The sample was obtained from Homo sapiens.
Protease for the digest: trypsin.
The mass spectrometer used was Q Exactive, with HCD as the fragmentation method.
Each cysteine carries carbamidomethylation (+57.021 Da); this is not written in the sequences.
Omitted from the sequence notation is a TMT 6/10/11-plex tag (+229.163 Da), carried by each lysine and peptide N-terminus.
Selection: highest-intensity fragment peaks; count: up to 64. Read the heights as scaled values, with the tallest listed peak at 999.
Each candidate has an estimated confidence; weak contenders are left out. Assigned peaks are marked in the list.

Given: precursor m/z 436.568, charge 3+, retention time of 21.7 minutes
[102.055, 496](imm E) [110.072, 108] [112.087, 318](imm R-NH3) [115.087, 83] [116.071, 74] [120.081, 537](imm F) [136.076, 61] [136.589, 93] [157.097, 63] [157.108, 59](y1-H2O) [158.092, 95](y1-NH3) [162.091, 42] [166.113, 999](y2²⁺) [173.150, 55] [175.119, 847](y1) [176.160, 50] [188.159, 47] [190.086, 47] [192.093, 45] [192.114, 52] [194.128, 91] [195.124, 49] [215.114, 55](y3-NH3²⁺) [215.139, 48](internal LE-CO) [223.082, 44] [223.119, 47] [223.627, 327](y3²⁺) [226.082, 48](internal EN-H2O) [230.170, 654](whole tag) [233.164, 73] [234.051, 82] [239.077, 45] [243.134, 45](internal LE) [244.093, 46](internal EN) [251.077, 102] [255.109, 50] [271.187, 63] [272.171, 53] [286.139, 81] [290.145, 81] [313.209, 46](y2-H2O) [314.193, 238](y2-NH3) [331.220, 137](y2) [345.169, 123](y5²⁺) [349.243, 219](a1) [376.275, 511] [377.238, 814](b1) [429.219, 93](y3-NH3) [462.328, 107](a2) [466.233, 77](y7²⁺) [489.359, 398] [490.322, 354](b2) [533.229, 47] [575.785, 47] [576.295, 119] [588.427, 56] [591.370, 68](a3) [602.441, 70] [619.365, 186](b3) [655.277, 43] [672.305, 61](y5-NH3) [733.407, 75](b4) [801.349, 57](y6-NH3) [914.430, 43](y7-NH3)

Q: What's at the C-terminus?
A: The residue is arginine (R).

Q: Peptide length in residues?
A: Length: 8 residues.

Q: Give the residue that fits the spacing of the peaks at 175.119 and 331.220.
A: Measured gap 156.101 versus residue mass 156.101: a match to arginine (R).

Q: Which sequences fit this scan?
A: FLENEDRR
P(correct): 0.99
Other possibilities: none

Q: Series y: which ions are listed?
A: y1, y2, y3, y5 and y7.

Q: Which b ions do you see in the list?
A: b1, b2, b3 and b4.

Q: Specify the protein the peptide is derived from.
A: Alpha-1-antitrypsin (SERPINA1, P01009), residues 299 to 306.